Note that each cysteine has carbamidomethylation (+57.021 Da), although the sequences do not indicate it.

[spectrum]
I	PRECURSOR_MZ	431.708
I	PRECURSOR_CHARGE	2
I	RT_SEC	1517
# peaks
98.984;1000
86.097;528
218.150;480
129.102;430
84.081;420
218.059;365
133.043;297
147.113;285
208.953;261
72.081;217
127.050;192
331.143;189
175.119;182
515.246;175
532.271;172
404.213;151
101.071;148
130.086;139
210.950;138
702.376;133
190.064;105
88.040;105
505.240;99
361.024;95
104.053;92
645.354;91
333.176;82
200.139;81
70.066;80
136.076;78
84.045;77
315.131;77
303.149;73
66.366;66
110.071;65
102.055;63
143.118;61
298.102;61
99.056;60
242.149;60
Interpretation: CGIQADAK
Reliability: almost certain, 99%
PTMs: only the fixed ones
Bonds covered: 7 of 7
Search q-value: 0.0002
Neutral mass: 861.401 Da
Order not fixed by the main ion series: none
Assignments: [(147.113, "y1"), (218.150, "y2"), (333.176, "y3"), (404.213, "y4"), (532.271, "y5"), (645.354, "y6"), (702.376, "y7"), (218.059, "b2"), (331.143, "b3"), (129.102, "y1-H2O"), (130.086, "y1-NH3"), (200.139, "y2-H2O"), (515.246, "y5-NH3"), (133.043, "a1"), (190.064, "a2"), (303.149, "a3"), (242.149, "internal IQ"), (315.131, "internal QAD"), (84.045, "imm Q-NH3"), (84.081, "imm K-NH3"), (86.097, "imm L/I"), (88.040, "imm D"), (101.071, "imm Q")]

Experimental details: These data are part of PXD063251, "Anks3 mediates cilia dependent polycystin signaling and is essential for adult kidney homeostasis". The material is from Mus musculus. Enzyme: trypsin. Run on Q Exactive Plus.